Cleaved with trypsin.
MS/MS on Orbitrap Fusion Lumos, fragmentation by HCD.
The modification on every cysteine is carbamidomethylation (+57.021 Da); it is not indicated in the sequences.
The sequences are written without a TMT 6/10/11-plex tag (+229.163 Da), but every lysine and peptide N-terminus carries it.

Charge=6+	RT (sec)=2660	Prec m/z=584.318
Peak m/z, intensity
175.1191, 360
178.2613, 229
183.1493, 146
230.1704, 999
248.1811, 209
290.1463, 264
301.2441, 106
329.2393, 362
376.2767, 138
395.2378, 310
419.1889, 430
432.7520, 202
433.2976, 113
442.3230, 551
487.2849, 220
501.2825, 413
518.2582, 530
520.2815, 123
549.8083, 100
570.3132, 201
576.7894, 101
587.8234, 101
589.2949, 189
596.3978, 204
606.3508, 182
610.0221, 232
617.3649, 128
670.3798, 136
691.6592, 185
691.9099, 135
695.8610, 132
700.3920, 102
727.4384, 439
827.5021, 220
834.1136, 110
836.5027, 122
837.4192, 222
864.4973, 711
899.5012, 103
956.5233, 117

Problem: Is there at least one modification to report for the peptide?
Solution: None to report.

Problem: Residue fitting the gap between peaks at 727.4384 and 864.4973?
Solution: The residue mass of histidine (H) is 137.0589, which matches the gap of 137.0589.

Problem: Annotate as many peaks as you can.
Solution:
ion	m/z
y(1) +R	175.12
y(2) +D	290.15
y(3) +E	419.19
y(4) +V	518.26
y(5) +A	589.29
y(8)++ +KNN	587.82
y(10)++ +SE	695.86
y(13)++ +PAD	837.42
y(18)+++	834.11
b(1) +V	329.24
b(2) +L	442.32
b(4) +PG	596.40
b(5) +M	727.44
b(6) +H	864.50
b(6)++	432.75
b(7)++ +H	501.28
b(8)++ +P	549.81
b(9)++ +I	606.35
b(10)++ +Q	670.38
b(12)+++ +MK	610.02
a(1)	301.24
a(6)	836.50
internal QMK	617.36
internal PIQMK	827.50
tag ion	230.17

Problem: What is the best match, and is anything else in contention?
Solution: {"VLPGMHHPIQMKPADSEKNNAVEDR": "very strong"}